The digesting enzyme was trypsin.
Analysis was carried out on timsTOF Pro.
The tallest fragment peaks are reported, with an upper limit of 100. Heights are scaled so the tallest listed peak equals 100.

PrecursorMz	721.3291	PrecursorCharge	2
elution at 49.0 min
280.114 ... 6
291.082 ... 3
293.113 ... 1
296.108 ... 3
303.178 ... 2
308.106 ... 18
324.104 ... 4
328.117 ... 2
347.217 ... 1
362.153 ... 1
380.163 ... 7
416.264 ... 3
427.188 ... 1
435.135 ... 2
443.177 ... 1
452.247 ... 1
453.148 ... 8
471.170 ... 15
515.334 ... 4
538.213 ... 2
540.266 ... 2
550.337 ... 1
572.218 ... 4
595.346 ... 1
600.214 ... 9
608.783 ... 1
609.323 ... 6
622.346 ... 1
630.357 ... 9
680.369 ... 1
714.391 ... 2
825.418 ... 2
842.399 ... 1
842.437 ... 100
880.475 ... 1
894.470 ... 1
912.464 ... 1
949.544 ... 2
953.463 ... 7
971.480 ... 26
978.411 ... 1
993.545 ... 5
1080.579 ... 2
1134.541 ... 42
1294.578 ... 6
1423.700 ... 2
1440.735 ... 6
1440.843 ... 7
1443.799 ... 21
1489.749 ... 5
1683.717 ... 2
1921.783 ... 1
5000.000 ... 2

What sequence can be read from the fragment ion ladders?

Converting the precursor at m/z 721.3291 (2+) to neutral mass gives 1440.644 Da.

y series, C-terminal end first, starting from the mass of water plus a proton (19.018):
y2 303.178: +284.160 = tentatively Q + R, order unknown
y3 416.264: +113.086 = L/I
y4 515.334: +99.070 = V
y5 630.357: +115.023 = D
y7 842.437: +212.080 = tentatively D + P, order unknown
y8 971.480: +129.043 = E
y9 1134.541: +163.061 = Y
y10 1294.578: +160.037 = C(+57.02)
Beyond the last y ion, up to the whole peptide (MH+): 147.07 = F

Reading the b ions from the N-terminus, with a proton (1.007) as the start:
b2 308.106: +307.099 = tentatively C(+57.02) + F, order unknown
b3 471.170: +163.064 = Y
b4 600.214: +129.044 = E

The steps fix FC(+57.02)YE[212.080]DVL[284.160], where a mass stands for residues that they leave open. L is written for L/I.

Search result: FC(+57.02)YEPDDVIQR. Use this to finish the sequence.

Gap 212.080 -> PD (212.080)
Gap 284.160 -> QR (284.160)
Its calculated mass is 1440.634 Da, and the precursor gives 1440.644.

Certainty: high, 99%
Fragment ions: 280.114 [a_2]; 293.113 [internal-YE]; 296.108 [internal-C(+57.02)Y-CO]; 303.178 [y_2]; 308.106 [b_2]; 324.104 [internal-C(+57.02)Y]; 328.117 [internal-PDD]; 416.264 [y_3]; 435.135 [internal-C(+57.02)YE-H2O]; 443.177 [a_3]; 453.148 [internal-C(+57.02)YE]; 471.170 [b_3]; 515.334 [y_4]; 540.266 [internal-PDDVI]; 572.218 [a_4]; 600.214 [b_4]; 630.357 [y_5]; 825.418 [y_7-NH3]; 842.437 [y_7]; 953.463 [y_8-H2O]; 971.480 [y_8]; 1134.541 [y_9]; 1294.578 [y_10]